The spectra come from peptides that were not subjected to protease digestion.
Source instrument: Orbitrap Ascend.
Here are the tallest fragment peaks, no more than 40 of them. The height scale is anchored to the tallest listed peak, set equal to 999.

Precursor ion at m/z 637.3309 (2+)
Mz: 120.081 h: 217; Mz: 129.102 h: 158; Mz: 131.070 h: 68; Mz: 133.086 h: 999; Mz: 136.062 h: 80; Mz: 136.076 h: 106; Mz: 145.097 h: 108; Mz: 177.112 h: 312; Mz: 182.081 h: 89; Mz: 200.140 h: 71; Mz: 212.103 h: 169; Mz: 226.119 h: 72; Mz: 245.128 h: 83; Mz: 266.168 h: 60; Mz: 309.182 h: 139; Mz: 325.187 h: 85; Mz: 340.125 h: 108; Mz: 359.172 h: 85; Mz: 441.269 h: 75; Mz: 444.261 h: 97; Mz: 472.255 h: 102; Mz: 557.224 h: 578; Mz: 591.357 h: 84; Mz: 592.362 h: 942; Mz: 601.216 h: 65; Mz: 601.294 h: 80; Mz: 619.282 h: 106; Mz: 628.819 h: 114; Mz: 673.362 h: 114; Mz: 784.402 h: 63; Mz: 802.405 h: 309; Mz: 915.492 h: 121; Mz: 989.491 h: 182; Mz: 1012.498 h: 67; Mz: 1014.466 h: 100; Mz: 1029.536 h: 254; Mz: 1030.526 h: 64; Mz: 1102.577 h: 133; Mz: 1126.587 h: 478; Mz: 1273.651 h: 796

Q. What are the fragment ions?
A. [(673.362, "y6"), (802.405, "y7 +E"), (915.492, "y8 +I"), (1029.536, "y9 +N"), (1126.587, "y10 +P"), (245.128, "b2 +FP"), (359.172, "b3 +N"), (472.255, "b4 +I"), (601.294, "b5 +E"), (1014.466, "b9"), (784.402, "y7-H2O"), (1012.498, "y9-NH3"), (444.261, "a4"), (628.819, "p-NH3^2"), (1273.651, "p"), (325.187, "internal PNI"), (120.081, "immonium F")]

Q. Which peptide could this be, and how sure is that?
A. FPNIEGQNNKL (99%)